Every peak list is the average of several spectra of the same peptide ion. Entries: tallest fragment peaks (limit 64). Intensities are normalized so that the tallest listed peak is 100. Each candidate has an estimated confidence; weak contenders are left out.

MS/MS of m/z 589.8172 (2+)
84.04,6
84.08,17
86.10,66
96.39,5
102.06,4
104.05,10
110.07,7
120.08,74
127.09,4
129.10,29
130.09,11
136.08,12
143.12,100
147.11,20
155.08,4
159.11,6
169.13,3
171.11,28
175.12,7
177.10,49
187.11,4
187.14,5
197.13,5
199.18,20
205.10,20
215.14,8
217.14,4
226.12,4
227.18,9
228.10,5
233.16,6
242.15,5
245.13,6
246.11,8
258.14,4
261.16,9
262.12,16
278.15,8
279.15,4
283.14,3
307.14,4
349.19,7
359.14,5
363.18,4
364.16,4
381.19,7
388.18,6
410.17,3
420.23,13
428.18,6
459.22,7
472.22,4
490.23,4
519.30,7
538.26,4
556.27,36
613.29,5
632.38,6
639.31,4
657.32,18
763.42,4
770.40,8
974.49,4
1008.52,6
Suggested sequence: AVSGTMLVAAMK
Match probability: 99%
Formula: C50H91N13O15S2 | Calculated mass: 1177.6199 Da | Cleavages seen: 9 of 11
Explained peaks: 84.08: imm. K-NH3, 86.10: imm. L/I, 104.05: imm. M, 129.10: y1-H2O, 130.09: y1-NH3, 143.12: a2, 147.11: y1, 171.11: b2, 228.10: SGT-H2O internal, 242.15: VAA internal, 246.11: SGT internal, 258.14: b3, 278.15: y2, 349.19: y3, 420.23: y4, 519.30: y5, 632.38: y6, 763.42: y7, 1008.52: y10

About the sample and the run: Taxonomy: Escherichia coli. The fragmentation method was HCD.